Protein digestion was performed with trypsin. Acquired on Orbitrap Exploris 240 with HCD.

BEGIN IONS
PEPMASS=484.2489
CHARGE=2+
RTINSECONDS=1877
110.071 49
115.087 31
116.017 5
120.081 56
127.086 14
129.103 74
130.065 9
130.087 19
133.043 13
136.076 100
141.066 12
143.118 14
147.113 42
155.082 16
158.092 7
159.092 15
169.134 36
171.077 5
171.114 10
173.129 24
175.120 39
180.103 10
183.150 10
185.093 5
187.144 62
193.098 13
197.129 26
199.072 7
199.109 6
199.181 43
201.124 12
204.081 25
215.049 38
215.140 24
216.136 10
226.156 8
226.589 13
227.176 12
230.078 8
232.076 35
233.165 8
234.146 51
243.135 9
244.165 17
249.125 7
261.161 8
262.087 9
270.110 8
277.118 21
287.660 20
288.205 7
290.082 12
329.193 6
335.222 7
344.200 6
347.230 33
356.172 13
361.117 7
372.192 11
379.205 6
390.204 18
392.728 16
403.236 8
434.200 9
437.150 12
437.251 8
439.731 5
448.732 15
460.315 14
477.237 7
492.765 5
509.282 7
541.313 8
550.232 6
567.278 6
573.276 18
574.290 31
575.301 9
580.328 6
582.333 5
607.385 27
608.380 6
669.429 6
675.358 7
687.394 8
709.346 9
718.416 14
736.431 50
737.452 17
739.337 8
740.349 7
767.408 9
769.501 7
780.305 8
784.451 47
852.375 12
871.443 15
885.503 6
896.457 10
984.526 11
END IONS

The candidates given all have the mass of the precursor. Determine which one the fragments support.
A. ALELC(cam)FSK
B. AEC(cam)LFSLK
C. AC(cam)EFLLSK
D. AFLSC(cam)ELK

C, peptide AC(cam)EFLLSK. Match counts for b and y ions: 4 for A, 7 for B, 10 for C and 3 for D.

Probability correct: 99%
Assigned peaks: 147.113 (y(1) +K) | 234.146 (y(2) +S) | 347.230 (y(3) +L) | 460.315 (y(4) +L) | 607.385 (y(5) +F) | 736.431 (y(6) +E) | 896.457 (y(7) +C(cam)) | 448.732 (y(7)²⁺) | 232.076 (b(2) +AC(cam)) | 361.117 (b(3) +E) | 129.103 (y(1)-H2O) | 130.087 (y(1)-NH3) | 216.136 (y(2)-H2O) | 718.416 (y(6)-H2O) | 439.731 (y(7)-H2O²⁺) | 204.081 (a(2)) | 372.192 (int(EFL-H2O)) | 390.204 (int(EFL)) | 437.150 (int(C(cam)EF)) | 550.232 (int(C(cam)EFL)) | 120.081 (imm(F)) | 133.043 (imm(C(cam)))